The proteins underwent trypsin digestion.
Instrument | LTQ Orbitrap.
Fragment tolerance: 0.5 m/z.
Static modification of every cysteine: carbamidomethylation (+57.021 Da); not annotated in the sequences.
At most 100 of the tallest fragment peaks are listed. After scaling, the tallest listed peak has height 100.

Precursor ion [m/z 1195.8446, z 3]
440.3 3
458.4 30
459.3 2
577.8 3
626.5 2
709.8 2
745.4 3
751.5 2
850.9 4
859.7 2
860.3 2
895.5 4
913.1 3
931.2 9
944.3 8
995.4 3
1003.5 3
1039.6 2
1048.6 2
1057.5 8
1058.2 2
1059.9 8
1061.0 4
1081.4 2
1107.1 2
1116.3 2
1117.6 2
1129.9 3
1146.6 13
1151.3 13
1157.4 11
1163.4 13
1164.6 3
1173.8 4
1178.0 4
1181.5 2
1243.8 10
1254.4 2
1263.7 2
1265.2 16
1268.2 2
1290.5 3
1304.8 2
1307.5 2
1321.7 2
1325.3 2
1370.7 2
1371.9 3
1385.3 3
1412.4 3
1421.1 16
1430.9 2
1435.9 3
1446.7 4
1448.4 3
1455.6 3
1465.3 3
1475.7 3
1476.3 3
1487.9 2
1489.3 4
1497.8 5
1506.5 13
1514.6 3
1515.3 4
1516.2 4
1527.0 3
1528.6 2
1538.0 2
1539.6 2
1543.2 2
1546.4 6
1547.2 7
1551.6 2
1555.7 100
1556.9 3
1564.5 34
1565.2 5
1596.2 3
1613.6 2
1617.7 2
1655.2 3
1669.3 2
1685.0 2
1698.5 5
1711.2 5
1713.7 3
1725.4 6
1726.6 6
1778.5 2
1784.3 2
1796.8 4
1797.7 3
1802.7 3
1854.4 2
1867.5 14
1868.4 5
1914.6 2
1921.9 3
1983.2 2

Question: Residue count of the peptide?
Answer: The peptide has 32 residues.

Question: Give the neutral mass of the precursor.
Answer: That works out to 3584.512 Da: (m/z − 1.00728) × 3.

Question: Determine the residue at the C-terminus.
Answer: Lysine, i.e. K.

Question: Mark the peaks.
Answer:
458.4,y4+
745.4,y7+ +STV
1475.7,y14+
859.7,y16++ +DQ
895.5,y17++ +A
995.4,y19++ +EA
1059.9,y20++ +E
1117.6,y21++ +D
1265.2,y23++ +S(ph)Q
1321.7,y24++ +L
1551.6,y28++
944.3,b8+
1725.4,b14+
1867.5,b16+ +AA
1421.1,b25++
1564.5,b28++ +STV
1698.5,b15-H3PO4+
1778.5,b15-H2O+
1371.9,b25-H3PO4++
1555.7,b28-H2O++
931.2,y9+ or y18++
1506.5,b27-H2O++ or b27-NH3++
1163.4,p-H3PO4+++
459.3,y4+ 13C
1726.6,b14+ 13C
1868.4,b16+ 13C

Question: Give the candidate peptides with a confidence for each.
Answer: WSPLDESELS(ph)QDEEAADQTGQEEDASTVPLTK (prob. 95%)

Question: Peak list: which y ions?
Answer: y4, y7, y14, y16, y17, y19, y20, y21, y23, y24 and y28.

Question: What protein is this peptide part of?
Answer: Sister chromatid cohesion protein PDS5 homolog C (PDS5C, Q8GUP3), residues 657 to 688; the same sequence is also encoded elsewhere (other genes: 1).

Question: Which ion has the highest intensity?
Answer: mz=1555.7; ion=b28-H2O++; description=the first 28 residues (WSPLDESELSQDEEAADQTGQEEDASTV), charge 2+ after loss of water